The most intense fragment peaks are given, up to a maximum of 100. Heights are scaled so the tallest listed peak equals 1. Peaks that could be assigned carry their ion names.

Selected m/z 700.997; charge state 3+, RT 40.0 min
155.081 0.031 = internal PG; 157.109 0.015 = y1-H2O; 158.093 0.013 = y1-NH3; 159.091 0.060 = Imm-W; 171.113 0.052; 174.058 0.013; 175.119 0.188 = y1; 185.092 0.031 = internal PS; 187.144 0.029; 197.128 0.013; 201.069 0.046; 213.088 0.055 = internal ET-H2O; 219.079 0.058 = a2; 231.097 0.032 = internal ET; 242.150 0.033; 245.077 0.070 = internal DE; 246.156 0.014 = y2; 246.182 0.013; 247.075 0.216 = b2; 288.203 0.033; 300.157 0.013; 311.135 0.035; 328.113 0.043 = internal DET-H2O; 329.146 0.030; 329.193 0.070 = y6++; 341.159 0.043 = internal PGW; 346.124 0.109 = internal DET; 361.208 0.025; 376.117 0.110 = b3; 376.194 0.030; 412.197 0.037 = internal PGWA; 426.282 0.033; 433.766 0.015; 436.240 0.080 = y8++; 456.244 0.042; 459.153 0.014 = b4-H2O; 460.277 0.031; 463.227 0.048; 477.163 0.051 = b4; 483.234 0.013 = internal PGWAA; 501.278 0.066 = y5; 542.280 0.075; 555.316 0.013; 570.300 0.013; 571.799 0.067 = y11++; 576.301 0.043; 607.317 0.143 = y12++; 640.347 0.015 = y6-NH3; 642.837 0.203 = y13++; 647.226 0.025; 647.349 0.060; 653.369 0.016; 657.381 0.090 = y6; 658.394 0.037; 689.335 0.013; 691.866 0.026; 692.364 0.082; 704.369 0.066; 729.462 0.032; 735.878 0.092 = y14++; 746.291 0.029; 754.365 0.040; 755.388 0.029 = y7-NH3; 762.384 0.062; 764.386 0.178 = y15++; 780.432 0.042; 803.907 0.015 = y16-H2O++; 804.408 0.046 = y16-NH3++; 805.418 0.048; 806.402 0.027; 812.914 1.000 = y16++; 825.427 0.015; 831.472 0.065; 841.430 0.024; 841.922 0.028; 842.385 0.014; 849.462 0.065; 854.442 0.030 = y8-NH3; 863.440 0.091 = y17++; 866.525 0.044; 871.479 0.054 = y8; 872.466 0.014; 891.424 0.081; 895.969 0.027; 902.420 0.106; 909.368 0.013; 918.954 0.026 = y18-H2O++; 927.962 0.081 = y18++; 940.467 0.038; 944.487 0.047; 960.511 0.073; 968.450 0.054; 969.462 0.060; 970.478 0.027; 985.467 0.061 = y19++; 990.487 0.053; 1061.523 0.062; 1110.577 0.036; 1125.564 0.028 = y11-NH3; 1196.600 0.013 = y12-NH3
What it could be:
* MDETPGWAAGVDVDRPSAAR (near certain, 99%)
Modifications: none
Formula: C88H137N27O31S
Intensity explained: 62%
Observed mass: 2099.969 Da
Order not fixed by the main ion series: G10-D12, V13-D14, P16-A18

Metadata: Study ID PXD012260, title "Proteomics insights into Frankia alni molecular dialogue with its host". The sample originates from Frankia alni ACN14a. enzyme=trypsin. The measurements were made on Q Exactive.